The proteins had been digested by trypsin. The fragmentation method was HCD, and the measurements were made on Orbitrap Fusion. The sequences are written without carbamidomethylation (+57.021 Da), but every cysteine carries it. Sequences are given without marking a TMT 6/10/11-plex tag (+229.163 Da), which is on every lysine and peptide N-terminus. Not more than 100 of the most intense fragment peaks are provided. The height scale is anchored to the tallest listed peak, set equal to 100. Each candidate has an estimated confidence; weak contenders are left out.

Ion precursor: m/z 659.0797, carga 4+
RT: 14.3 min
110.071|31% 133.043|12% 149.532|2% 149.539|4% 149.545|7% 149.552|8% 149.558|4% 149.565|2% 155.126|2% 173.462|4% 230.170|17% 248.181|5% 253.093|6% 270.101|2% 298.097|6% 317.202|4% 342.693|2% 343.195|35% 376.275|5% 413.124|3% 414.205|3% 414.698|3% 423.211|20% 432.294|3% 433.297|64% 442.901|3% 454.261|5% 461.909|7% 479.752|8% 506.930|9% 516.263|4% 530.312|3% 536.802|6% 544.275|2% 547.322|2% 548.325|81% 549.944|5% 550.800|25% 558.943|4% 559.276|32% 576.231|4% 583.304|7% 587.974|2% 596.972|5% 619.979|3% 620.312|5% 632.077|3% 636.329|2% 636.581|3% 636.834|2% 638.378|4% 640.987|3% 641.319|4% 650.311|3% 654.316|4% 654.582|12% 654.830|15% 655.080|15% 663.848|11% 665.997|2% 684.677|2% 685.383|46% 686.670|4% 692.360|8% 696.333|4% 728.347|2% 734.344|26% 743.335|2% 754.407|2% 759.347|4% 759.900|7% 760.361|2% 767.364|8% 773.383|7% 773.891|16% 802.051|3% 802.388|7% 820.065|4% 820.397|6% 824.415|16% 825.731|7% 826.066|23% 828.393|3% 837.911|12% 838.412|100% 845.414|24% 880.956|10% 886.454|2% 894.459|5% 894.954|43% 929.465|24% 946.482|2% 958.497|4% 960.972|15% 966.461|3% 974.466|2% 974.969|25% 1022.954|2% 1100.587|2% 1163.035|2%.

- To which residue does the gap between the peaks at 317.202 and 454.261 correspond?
  Subtraction gives 137.059, which matches the residue mass of histidine (H) (137.059).

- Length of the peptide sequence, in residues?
  Residue count: 16.

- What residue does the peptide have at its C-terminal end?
  Residue: lysine (K).

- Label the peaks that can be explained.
  b10 2+ 838.41, y3 548.33, y2 433.30, y4 685.38, b11 2+ 894.95, y4 2+ 343.20, b10 3+ 559.28, immonium H 110.07, b14 3+ 734.34, b5 2+ 550.80, b12 2+ 974.97, y5 845.41, y5 2+ 423.21, tag ion 230.17, b9 2+ 773.89, parent-NH3 4+ isotope 655.08, parent-NH3 4+ 654.83, immonium C(cam) 133.04, parent-H2O 4+ 654.58, b7 2+ 663.85, y6 2+ 479.75, y11 2+ 767.36, b8 2+ 692.36, b8 3+ 461.91, b3 583.30, internal-HD 253.09, internal-CH 298.10, y1 376.28, b11 3+ 596.97, b2 454.26, b9 3+ 516.26, internal-PEGYE 576.23, b1 317.20, y9 2+ 654.32, y6 958.50, b12 3+ 650.31, internal-CHD 413.12, y5-NH3 828.39, y3-H2O 530.31, b12-NH3 2+ 966.46, y5-H2O 2+ 414.21, y5-NH3 2+ 414.70, b7 3+ 442.90, y7 2+ 544.28, b4 743.34, b5 1100.59, internal-CH-CO 270.10

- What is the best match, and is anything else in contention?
  1) SHECKPEGYEICHDGK: 0.99

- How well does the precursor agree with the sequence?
  m/z calculated: 659.0818. Resulting error: -3.2 ppm.

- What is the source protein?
  Serine/threonine-protein phosphatase with EF-hands 1 (PPEF1, O14829), residues 402 to 417.